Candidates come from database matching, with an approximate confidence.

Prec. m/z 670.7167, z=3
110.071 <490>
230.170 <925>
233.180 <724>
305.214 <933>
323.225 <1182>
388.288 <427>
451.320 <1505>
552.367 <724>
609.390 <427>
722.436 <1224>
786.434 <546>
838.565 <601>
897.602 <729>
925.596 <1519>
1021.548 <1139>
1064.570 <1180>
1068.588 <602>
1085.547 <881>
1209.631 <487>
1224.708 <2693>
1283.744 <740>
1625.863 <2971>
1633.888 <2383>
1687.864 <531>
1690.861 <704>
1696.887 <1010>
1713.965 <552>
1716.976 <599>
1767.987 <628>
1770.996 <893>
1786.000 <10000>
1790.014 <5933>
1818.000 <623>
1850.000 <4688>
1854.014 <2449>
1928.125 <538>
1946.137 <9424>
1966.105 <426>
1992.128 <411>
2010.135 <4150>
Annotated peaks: 2010.135 (precursor) | 1224.708 (b6) | 925.596 (b3) | 451.320 (y1) | 722.436 (y4-CH4SO) | 1021.548 (y7-CH4SO) | 305.214 (tag ion) | 1085.547 (y7) | 897.602 (a3) | 552.367 (y2) | 838.565 (b2) | 786.434 (y4) | 1209.631 (y9-CH4SO)
Sequence: [TMTpro]-K[TMTpro]TSPSDSM[Oxidation]TK[TMTpro], 90%
Modifications: a TMTpro tag on the N-terminus, a TMTpro tag on K1, oxidation on M8 and a TMTpro tag on K10
Molecular formula: C67[13C]21H151N15[15N]6O28S
Error: -0.1 ppm
Share of listed intensity explained: 25%
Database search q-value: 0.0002
Neutral mass: 2009.128 Da
Residues the ladder does not order: K1-T2, P4-D6, S7-M8

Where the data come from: Derived from Rattus norvegicus. Sample details: material: hippocampus; time: aged (70 weeks old at start); tmt mix: ethanol gavage and water gavage rats; fraction: 10. enzyme=trypsin. Data were collected on Q Exactive HF.